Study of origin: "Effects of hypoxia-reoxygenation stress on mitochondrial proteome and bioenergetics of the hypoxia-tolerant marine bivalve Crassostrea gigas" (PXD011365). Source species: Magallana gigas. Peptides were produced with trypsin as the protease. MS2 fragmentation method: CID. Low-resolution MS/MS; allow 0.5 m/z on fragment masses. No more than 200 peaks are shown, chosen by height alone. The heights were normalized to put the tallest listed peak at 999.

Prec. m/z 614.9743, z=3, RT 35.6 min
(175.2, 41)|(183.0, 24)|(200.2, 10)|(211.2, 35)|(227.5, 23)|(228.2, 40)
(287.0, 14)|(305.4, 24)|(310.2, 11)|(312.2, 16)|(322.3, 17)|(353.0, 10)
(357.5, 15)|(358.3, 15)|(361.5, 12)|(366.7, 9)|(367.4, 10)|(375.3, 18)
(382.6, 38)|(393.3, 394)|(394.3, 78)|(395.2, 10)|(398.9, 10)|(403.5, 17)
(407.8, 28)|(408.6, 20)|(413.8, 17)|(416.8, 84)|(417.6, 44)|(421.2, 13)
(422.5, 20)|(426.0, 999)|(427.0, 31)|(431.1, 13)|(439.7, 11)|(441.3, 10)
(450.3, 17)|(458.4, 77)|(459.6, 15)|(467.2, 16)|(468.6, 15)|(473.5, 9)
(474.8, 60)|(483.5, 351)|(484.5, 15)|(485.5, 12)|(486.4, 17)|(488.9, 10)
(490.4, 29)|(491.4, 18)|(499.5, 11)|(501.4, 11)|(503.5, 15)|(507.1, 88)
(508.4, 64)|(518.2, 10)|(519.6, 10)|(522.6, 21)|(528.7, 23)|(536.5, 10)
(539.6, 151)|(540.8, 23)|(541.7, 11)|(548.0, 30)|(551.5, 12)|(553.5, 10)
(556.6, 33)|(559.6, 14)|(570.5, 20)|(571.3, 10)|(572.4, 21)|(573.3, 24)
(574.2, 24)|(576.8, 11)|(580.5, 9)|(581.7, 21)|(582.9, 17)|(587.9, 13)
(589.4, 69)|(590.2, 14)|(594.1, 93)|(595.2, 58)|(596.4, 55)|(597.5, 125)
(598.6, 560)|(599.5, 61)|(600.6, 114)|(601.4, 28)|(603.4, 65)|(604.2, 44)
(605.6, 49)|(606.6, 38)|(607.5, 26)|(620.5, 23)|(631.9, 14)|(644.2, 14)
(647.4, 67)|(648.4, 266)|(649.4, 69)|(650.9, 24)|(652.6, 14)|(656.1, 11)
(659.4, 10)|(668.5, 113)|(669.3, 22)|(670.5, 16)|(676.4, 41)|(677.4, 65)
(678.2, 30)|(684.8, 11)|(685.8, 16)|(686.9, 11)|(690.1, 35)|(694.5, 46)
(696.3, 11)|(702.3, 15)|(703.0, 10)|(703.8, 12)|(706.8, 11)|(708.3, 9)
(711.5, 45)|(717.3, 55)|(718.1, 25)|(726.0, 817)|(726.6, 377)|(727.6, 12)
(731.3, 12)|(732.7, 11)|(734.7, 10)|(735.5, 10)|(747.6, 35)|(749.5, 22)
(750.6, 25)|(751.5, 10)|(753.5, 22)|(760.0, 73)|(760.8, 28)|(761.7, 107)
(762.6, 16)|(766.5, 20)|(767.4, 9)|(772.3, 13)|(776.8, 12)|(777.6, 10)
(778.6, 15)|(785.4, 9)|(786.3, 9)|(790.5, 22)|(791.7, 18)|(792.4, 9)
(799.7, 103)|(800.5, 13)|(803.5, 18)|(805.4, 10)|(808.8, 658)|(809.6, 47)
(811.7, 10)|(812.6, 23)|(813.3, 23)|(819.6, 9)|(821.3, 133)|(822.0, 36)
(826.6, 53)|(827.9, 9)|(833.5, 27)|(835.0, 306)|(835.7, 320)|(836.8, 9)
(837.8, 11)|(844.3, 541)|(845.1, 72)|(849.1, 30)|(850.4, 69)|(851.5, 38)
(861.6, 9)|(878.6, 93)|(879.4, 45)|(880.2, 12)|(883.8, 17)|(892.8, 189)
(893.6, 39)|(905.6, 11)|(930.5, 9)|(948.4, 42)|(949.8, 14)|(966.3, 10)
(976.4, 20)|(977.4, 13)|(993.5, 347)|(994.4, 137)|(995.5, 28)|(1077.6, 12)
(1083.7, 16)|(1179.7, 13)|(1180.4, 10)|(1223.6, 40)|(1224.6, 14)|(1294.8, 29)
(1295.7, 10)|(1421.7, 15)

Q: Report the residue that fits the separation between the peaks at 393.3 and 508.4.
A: It works out to 115.1, which fits aspartate (D) (residue mass 115.0).

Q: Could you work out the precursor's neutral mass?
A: The neutral mass is 1841.901 Da, from (m/z − 1.00728) × 3.

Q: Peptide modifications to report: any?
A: No reportable modification.

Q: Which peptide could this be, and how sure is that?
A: RAPPPETEDSVRDAFR
Confidence in the match: 99%

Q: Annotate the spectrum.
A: 426.0 = y7++ | 726.0 = b13++ | 808.8 = y14++ | 598.6 = y10++ | 844.3 = y15++ | 393.3 = y3+ | 483.5 = y8++ | 993.5 = b9+ | 835.0 = b15++ | 648.4 = b6+ | 539.6 = y14+++ or y9-NH3++ | 994.4 = b9+ isotope | 668.5 = b12++ | 761.7 = b14++ | 799.7 = y14-H2O++ | 878.6 = b8+ | 507.1 = y13+++ | 394.3 = y3+ isotope | 760.0 = y13++ | 850.4 = y7+ | 649.4 = b6+ isotope | 508.4 = y4+ | 711.5 = y12++ | 175.2 = y1+ | 228.2 = b2+ | 851.5 = y7+ isotope | 211.2 = b2-NH3+ | 548.0 = y9++ | 749.5 = b7+

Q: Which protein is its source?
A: Sulfhydryl light chain (A0A8W8I9X7), residues 72 to 87; the same sequence is also encoded elsewhere (other genes: 5).

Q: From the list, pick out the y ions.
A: y1, y3, y4, y7, y8, y9, y10, y12, y13, y14 and y15.

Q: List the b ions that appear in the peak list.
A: b2, b6, b7, b8, b9, b12, b13, b14 and b15.